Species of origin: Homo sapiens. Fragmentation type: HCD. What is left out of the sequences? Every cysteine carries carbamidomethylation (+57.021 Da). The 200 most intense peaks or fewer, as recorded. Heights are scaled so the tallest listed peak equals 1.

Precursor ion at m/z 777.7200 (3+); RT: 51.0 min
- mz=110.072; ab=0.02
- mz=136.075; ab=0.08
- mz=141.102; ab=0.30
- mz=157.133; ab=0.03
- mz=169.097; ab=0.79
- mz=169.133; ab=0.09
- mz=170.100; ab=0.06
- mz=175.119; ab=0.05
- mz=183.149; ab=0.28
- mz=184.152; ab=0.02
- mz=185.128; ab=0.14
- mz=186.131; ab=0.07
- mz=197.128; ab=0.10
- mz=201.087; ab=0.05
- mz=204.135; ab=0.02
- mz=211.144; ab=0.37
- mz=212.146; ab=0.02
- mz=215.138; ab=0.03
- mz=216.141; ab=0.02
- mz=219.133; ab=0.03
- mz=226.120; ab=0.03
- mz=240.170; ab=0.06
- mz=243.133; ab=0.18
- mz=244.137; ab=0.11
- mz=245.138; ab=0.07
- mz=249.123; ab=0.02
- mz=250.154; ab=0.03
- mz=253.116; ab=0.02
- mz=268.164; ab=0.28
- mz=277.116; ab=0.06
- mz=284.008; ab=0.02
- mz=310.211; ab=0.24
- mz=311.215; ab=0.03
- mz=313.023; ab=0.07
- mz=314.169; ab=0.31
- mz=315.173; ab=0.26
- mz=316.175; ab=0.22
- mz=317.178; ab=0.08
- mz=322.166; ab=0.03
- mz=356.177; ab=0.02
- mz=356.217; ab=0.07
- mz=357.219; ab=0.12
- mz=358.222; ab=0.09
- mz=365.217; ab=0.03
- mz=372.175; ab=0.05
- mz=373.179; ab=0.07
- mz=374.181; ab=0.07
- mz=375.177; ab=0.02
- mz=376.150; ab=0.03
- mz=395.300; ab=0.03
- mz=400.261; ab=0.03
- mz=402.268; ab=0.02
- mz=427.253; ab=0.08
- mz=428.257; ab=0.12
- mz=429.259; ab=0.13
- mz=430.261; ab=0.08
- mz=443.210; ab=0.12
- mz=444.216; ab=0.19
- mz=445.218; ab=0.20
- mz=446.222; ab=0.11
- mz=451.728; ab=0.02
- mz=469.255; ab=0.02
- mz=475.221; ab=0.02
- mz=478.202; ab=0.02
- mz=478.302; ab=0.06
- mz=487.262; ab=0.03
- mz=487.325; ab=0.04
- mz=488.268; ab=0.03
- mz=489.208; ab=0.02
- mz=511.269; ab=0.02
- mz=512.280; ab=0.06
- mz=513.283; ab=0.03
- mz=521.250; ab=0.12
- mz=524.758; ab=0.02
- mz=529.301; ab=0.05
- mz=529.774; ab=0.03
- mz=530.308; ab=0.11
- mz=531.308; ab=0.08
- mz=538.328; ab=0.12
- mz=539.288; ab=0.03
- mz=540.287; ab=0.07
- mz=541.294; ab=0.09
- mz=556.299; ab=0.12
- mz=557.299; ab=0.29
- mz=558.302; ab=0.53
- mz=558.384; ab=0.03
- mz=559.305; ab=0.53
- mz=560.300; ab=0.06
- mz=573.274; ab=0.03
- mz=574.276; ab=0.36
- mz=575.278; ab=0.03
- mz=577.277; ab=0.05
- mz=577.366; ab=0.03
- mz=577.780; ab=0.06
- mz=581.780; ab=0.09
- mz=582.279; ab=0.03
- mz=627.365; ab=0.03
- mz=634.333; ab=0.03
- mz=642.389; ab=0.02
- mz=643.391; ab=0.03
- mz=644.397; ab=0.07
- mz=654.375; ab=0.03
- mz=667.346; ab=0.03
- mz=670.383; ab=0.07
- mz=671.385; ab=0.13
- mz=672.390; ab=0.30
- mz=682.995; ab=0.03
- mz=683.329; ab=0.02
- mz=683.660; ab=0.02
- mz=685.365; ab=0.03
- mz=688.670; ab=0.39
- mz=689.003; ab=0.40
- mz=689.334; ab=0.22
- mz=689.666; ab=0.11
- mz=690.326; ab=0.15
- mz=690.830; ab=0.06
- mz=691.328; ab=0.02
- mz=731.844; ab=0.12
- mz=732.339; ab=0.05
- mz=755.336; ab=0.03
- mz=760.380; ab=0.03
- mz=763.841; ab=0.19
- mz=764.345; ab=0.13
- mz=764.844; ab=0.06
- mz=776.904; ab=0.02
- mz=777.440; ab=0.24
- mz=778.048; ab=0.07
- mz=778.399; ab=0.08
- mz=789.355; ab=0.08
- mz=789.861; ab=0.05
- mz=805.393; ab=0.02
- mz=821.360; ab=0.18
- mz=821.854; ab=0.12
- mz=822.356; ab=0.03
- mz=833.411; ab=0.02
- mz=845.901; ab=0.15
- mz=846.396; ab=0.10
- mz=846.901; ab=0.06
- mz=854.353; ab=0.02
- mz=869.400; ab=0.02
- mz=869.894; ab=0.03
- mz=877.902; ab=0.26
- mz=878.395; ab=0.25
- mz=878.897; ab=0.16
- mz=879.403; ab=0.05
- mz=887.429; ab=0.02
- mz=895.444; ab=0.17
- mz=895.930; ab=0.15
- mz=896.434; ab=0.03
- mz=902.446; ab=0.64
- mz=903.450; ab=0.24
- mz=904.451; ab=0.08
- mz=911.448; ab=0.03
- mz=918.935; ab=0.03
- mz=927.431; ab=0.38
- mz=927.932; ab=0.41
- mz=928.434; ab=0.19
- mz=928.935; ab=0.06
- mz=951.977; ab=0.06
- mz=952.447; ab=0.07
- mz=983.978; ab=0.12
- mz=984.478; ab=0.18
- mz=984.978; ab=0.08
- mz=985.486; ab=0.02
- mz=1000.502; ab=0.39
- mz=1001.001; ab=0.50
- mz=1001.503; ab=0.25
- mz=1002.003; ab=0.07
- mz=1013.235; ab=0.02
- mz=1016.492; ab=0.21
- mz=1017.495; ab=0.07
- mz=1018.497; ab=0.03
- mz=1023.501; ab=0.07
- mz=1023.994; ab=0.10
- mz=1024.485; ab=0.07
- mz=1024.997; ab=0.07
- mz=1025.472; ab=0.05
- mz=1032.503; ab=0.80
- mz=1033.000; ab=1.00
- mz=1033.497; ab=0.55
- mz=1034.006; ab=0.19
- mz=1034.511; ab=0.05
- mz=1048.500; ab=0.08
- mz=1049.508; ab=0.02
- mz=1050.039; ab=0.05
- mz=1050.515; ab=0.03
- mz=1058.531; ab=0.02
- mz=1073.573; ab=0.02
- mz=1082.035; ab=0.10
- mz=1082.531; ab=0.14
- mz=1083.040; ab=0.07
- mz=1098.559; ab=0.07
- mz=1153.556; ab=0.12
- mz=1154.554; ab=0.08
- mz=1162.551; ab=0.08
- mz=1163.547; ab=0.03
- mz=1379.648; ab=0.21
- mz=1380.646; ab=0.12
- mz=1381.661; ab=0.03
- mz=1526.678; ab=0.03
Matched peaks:
| m/z | ion |
|---|---|
| 175.12 | y1 |
| 521.25 | y5 |
| 634.33 | y6 |
| 805.39 | y8 |
| 902.45 | y9 |
| 451.73 | y9++ |
| 1016.49 | y10 |
| 1153.56 | y11 |
| 577.28 | y11++ |
| 1379.65 | y13 |
| 690.33 | y13++ |
| 1526.68 | y14 |
| 763.84 | y14++ |
| 821.36 | y15++ |
| 877.90 | y16++ |
| 927.43 | y17++ |
| 983.98 | y18++ |
| 1032.50 | y19++ |
| 688.67 | y19+++ |
| 1082.04 | y20++ |
| 169.10 | b2 |
| 268.16 | b3 |
| 365.22 | b4 |
| 478.30 | b5 |
| 577.37 | b6 |
| 443.21 | y9-NH3++ |
| 731.84 | y14-CH4SO++ |
| 755.34 | y14-NH3++ |
| 789.36 | y15-CH4SO++ |
| 845.90 | y16-CH4SO++ |
| 869.40 | y16-NH3++ |
| 951.98 | y18-CH4SO++ |
| 1000.50 | y19-CH4SO++ |
| 1023.50 | y19-H2O++ |
| 1023.99 | y19-NH3++ |
| 1050.04 | y20-CH4SO++ |
| 250.15 | b3-H2O |
| 141.10 | a2 |
| 240.17 | a3 |
| 310.21 | int(VPL) |
| 376.15 | int(IDM(ox)) |
| 475.22 | int(VIDM(ox)) |
| 478.20 | int(PEHN) |
| 110.07 | imm(H) |
| 170.10 | b2 isotope |
| 311.22 | int(VPL) isotope |
| 577.78 | y11++ isotope |
| 689.00 | y19+++ isotope |
| 689.33 | y19+++ 2nd isotope |
| 689.67 | y19+++ 3rd isotope |
| 690.83 | y13++ isotope |
| 691.33 | y13++ 2nd isotope |
| 732.34 | y14-CH4SO++ isotope |
| 764.35 | y14++ isotope |
| 764.84 | y14++ 2nd isotope |
| 789.86 | y15-CH4SO++ isotope |
| 846.40 | y16-CH4SO++ isotope |
| 846.90 | y16-CH4SO++ 2nd isotope |
| 869.89 | y16-NH3++ isotope |
| 903.45 | y9 isotope |
| 904.45 | y9 2nd isotope |
| 927.93 | y17++ isotope |
| 928.43 | y17++ 2nd isotope |
| 928.94 | y17++ 3rd isotope |
| 984.48 | y18++ isotope |
| 984.98 | y18++ 2nd isotope |
| 985.49 | y18++ 3rd isotope |
| 1001.00 | y19-CH4SO++ isotope |
| 1001.50 | y19-CH4SO++ 2nd isotope |
| 1002.00 | y19-CH4SO++ 3rd isotope |
| 1017.50 | y10 isotope |
| 1018.50 | y10 2nd isotope |
| 1033.00 | y19++ isotope |
| 1033.50 | y19++ 2nd isotope |
| 1034.01 | y19++ 3rd isotope |
| 1082.53 | y20++ isotope |
| 1083.04 | y20++ 2nd isotope |
| 1154.55 | y11 isotope |
| 1380.65 | y13 isotope |
| 1381.66 | y13 2nd isotope |
Possible sequences:
1) APVPLVIDM(ox)PEHNPGNLGGTMR	almost certain, 99%
Modifications: oxidation on M9
Theoretical neutral mass: 2330.1511 Da
Mass error: -5.6 ppm
Share of listed intensity explained: 56%
Taxon: Homo sapiens
Neutral mass: 2330.138 Da